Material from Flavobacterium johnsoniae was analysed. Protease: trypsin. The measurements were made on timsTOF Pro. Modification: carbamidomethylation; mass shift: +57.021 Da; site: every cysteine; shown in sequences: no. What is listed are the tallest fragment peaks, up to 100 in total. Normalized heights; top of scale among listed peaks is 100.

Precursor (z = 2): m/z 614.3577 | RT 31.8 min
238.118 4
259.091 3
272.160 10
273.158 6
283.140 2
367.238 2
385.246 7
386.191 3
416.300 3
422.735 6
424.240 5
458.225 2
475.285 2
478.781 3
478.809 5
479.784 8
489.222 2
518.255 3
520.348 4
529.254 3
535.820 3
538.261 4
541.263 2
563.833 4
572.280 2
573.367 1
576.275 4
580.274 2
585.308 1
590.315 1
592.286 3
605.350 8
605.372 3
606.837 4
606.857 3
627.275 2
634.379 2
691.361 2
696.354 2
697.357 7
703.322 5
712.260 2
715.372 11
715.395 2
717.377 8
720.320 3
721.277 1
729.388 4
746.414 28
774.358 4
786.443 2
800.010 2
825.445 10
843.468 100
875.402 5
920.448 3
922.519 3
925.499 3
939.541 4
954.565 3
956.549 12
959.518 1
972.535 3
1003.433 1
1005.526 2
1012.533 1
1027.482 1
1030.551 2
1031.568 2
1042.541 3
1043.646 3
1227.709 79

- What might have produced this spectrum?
  TGILPNSELRK, probability 0.99

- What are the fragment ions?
  b3 at 272.160, b4-H2O at 367.238, b4 at 385.246, y3 at 416.300, y8^2+ at 478.781, int. PNSEL at 541.263, y10^2+ at 563.833, parent-H2O^2+ at 605.350, y6-NH3 at 729.388, y6 at 746.414, y7-H2O at 825.445, y7 at 843.468, b9 at 925.499, y8-NH3 at 939.541, y8 at 956.549, parent at 1227.709

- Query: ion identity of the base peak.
  m/z 843.468 is assigned as y7, that is, the last 7 residues (PNSELRK), charge 1+.

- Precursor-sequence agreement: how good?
  m/z (calc) = 614.3564; error = +2.1 ppm.

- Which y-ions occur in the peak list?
  y3, y6, y7, y8 and y10.

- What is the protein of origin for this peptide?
  SusC-like TonB-dependent receptor (Fjoh_0403, A5FMY7), residues 388 to 398.